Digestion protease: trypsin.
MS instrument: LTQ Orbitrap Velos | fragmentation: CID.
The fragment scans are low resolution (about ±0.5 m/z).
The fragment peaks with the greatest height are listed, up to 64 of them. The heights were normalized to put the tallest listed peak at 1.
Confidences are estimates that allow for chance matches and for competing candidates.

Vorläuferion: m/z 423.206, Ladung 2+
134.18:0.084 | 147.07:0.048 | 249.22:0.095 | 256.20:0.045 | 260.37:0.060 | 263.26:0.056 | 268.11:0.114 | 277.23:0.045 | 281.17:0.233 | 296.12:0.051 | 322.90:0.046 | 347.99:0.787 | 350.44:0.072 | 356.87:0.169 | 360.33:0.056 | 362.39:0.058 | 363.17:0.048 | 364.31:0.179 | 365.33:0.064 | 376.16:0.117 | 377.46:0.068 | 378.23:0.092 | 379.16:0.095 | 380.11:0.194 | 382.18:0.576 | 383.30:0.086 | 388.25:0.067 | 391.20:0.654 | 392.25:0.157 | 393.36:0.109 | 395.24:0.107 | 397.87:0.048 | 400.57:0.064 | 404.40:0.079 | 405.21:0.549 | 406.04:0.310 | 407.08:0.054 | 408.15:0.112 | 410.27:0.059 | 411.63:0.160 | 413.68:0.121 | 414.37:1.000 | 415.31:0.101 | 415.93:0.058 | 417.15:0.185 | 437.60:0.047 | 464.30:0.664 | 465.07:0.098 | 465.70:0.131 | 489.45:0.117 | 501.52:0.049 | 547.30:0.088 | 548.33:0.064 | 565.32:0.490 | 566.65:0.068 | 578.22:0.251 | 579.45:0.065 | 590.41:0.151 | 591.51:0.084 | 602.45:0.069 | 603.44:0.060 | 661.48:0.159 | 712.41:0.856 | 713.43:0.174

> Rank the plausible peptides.
VPAPVTM(ox)D
Assignment confidence: 98%

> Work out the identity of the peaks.
| m/z | ion |
|---|---|
| 134.18 | y1 |
| 268.11 | b3 |
| 281.17 | y2 |
| 382.18 | y3 |
| 383.30 | y3 isotope |
| 414.37 | precursor-H2O++ |
| 464.30 | b5 |
| 547.30 | b6-H2O |
| 565.32 | b6 |
| 578.22 | y5 |
| 712.41 | b7 |
| 713.43 | b7 isotope |

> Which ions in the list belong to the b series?
b3, b5, b6 and b7.